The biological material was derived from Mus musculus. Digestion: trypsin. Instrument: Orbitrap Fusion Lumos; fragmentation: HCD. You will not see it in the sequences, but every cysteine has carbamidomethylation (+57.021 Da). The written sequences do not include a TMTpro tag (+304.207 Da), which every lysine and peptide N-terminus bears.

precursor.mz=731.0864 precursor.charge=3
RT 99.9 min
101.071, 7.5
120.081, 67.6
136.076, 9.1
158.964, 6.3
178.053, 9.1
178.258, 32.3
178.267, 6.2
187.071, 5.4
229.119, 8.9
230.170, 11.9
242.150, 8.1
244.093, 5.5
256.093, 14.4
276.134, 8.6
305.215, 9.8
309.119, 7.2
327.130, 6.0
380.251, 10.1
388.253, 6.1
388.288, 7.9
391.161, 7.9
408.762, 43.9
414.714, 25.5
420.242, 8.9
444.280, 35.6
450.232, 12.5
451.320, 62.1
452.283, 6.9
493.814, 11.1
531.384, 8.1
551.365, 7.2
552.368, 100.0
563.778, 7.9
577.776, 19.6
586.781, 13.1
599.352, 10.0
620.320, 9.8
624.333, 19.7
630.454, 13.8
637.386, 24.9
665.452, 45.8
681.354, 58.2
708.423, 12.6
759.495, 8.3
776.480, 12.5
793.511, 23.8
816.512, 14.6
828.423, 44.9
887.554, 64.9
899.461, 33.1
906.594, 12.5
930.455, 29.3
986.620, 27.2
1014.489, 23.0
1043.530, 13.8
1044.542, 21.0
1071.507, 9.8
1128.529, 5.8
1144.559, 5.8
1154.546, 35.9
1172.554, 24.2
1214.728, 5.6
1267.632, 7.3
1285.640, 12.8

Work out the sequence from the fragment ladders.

For precursor m/z 731.0864 and charge 3+: neutral mass 2190.237 Da.

The y series goes from the C-terminus, and its starting value is water plus a proton (19.018):
y1 451.320: +432.302 = K(+304.21)
y2 552.368: +101.048 = T
y3 665.452: +113.084 = L/I
y4 793.511: +128.059 = Q
y5 906.594: +113.083 = L/I
Going from the last y ion to the whole peptide (MH+): 1284.65 = a gap that this step does not resolve

From the N-terminus, the b series, with one proton (1.007) as its origin:
b1 420.242: +419.235 = D with the terminal +304.21
b3 624.333: +204.091 = tentatively F + G, order unknown
b4 681.354: +57.021 = G
b5 828.423: +147.069 = F
b6 899.461: +71.038 = A
b7 1014.489: +115.028 = D
b8 1071.507: +57.018 = G
b9 1172.554: +101.047 = T
b10 1285.640: +113.086 = L/I

Putting the steps together: D{204.091}GFADGTLLQLTK. This is not a full sequence. L is written for L/I.

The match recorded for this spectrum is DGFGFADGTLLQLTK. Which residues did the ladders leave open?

Gap 204.091 -> GF (204.090)
Peptide mass: 2190.218 Da (calculated).

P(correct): 0.90
Fragment ions:
mz,ion
451.320,y1 +K
552.368,y2 +T
665.452,y3 +L
793.511,y4 +Q
906.594,y5 +L
420.242,b1 +D
624.333,b3 +GF
681.354,b4 +G
828.423,b5 +F
899.461,b6 +A
1014.489,b7 +D
1071.507,b8 +G
1172.554,b9 +T
1285.640,b10 +L
776.480,y4-NH3
388.253,y4-H2O^2
1154.546,b9-H2O
1267.632,b10-H2O
1144.559,a9
187.071,int(AD)
242.150,int(LQ)
244.093,int(ADG)
276.134,int(GFA)
391.161,int(GFAD)
101.071,Q immonium
120.081,F immonium
305.215,whole tag